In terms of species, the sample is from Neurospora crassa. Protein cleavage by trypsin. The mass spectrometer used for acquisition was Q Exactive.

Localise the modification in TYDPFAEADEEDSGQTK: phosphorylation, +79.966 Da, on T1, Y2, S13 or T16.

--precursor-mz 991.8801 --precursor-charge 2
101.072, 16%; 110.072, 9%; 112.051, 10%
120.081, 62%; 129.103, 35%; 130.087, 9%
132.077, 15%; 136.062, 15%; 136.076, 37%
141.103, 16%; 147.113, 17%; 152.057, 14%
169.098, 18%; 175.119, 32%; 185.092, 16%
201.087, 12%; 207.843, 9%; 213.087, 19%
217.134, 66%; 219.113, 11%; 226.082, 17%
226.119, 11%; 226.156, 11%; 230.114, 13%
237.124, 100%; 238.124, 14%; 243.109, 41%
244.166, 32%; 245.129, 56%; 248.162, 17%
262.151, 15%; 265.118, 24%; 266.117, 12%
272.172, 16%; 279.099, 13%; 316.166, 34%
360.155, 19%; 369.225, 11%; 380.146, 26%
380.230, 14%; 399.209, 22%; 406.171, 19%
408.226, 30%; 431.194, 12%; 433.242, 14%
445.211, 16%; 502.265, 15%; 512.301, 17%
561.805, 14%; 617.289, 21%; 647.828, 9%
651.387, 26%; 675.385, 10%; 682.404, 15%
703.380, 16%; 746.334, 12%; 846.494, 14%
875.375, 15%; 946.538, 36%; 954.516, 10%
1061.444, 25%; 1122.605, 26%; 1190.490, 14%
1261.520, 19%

Ion(s) y2 at 248.162 and y4 at 433.242: match for S13, no match for T16. S13 accounts for b2 at 265.118 and b3 at 380.146, which Y2 cannot do. Fits S13, not T1: b2 at 265.118 and b3 at 380.146. Answer: S13 (TYDPFAEADEEDS[+79.9663]GQTK).

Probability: 99%
Peak annotations: 101.072 -> immonium Q, 120.081 -> immonium F, 129.103 -> y1-H2O, 130.087 -> y1-NH3, 136.076 -> immonium Y, 147.113 -> y1, 237.124 -> a2, 248.162 -> y2, 265.118 -> b2, 316.166 -> internal PFA, 360.155 -> internal DPF, 380.146 -> b3, 431.194 -> internal DPFA, 433.242 -> y4, 445.211 -> internal PFAE, 502.265 -> y5-H3PO4, 617.289 -> y6-H3PO4, 746.334 -> y7-H3PO4, 875.375 -> y8-H3PO4, 1061.444 -> y10-H3PO4, 1190.490 -> y11-H3PO4, 1261.520 -> y12-H3PO4